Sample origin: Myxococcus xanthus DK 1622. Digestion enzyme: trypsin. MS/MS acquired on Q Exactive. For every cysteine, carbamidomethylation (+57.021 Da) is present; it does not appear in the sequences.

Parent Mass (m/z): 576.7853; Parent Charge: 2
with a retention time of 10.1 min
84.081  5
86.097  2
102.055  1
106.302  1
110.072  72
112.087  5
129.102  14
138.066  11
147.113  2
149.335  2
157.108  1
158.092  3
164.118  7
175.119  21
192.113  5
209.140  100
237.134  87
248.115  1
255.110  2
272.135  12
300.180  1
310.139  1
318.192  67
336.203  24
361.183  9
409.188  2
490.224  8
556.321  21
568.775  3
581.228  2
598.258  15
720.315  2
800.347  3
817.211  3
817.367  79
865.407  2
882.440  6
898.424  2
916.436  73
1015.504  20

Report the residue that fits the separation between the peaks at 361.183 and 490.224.
Spacing 129.041 -> glutamate (E), residue mass 129.043.

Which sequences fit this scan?
#1 HVVPTEEGER (confident)

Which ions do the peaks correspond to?
- 102.055: imm(E)
- 110.072: imm(H)
- 112.087: imm(R-NH3)
- 157.108: y1-H2O
- 158.092: y1-NH3
- 175.119: y1
- 209.140: a2
- 237.134: b2
- 310.139: y5^2
- 318.192: b3-H2O
- 336.203: b3
- 361.183: y3
- 409.188: y7^2
- 490.224: y4
- 720.315: y6
- 800.347: y7-NH3
- 817.367: y7
- 898.424: y8-H2O
- 916.436: y8
- 1015.504: y9

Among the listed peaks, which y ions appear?
y1, y3, y4, y5, y6, y7, y8 and y9.

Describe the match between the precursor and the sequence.
With a calculated m/z of 576.7858, the error comes to -0.9 ppm.

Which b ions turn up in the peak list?
b2 and b3.

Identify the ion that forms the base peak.
The peak at m/z 209.140 is assigned to a2, which represents the first 2 residues (HV), charge 1+, minus CO.